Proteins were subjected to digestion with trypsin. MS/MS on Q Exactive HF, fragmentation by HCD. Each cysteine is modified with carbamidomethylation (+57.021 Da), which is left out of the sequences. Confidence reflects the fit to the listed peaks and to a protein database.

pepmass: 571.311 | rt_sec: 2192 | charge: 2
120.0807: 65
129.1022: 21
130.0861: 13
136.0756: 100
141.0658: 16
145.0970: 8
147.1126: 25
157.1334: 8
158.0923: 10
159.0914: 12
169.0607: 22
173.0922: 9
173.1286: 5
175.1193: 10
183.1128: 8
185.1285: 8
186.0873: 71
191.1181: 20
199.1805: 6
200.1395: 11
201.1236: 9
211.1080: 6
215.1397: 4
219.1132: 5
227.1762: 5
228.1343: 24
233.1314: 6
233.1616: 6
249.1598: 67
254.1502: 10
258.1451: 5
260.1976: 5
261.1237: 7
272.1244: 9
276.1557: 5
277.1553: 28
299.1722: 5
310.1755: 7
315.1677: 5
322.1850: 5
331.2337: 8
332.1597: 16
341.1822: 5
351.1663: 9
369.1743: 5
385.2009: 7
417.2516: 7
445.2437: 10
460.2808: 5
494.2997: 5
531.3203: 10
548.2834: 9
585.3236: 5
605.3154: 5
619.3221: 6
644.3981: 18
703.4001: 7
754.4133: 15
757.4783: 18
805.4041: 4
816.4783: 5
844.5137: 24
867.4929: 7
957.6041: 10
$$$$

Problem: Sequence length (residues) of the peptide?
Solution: Peptide length = 9 residues.

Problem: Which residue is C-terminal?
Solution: K, that is, lysine.

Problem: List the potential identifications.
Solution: LYFITLDEK
Match probability: 98%
Not ruled out: none in contention

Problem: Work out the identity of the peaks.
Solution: 136.0756: immonium Y | 249.1598: a2 | 120.0807: immonium F | 277.1553: b2 | 147.1126: y1 | 129.1022: y1-H2O | 130.0861: y1-NH3 | 276.1557: y2 | 605.3154: y5 | 258.1451: y2-H2O

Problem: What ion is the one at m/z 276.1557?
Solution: m/z 276.1557 is assigned as y2, that is, the last 2 residues (EK), charge 1+.

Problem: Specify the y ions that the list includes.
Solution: y1, y2 and y5.

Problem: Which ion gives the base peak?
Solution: m/z 136.0756 is immonium Y: the immonium ion of tyrosine.

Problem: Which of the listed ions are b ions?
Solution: b2.